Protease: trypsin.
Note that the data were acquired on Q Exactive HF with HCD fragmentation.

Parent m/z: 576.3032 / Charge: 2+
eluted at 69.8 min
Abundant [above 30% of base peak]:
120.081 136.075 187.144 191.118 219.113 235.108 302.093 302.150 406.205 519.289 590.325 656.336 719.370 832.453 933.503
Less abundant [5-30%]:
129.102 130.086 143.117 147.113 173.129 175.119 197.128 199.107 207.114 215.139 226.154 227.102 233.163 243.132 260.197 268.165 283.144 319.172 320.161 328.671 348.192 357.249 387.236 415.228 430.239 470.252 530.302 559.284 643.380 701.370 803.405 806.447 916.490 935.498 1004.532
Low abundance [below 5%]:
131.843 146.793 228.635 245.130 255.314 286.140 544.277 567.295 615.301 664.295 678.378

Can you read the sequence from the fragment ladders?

Given a precursor m/z of 576.3032 and a charge of 2+, the neutral mass equals 1150.592 Da.

y fragments, read from the C-terminus, starting with one water and one proton (19.018):
y1 175.119: +156.101 = R
y3 319.172: +144.053 = possibly G + S
y4 406.205: +87.033 = S
y5 519.289: +113.084 = L/I
y6 590.325: +71.036 = A
y7 719.370: +129.045 = E
y8 832.453: +113.083 = L/I
y9 933.503: +101.050 = T
y10 1004.532: +71.029 = A
Subtract the last y ion from the whole peptide (MH+): 147.07 = F

b series (read from the N-terminus; start 1.007, a proton):
b2 219.113: +218.106 = possibly A + F
b3 320.161: +101.048 = T

These singly charged ions give only part of the sequence: FATLEALS<144.053>R. Mass does not tell L from I, so L stands for either.

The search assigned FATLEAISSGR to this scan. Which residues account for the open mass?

- SG: calculated 144.053, observed 144.053
The peptide's calculated mass is 1150.598 Da.

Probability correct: 0.99
Peak annotations:
- imm(F), 120.081
- y1, 175.119
- internal-TL-CO, 187.144
- a2, 191.118
- internal-TL-H2O, 197.128
- internal-TL, 215.139
- b2, 219.113
- internal-LE, 243.132
- b3-H2O, 302.150
- y3, 319.172
- b3, 320.161
- y4, 406.205
- y5, 519.289
- b5-H2O, 544.277
- y6, 590.325
- y7, 719.370
- y8, 832.453
- y9, 933.503
- y10, 1004.532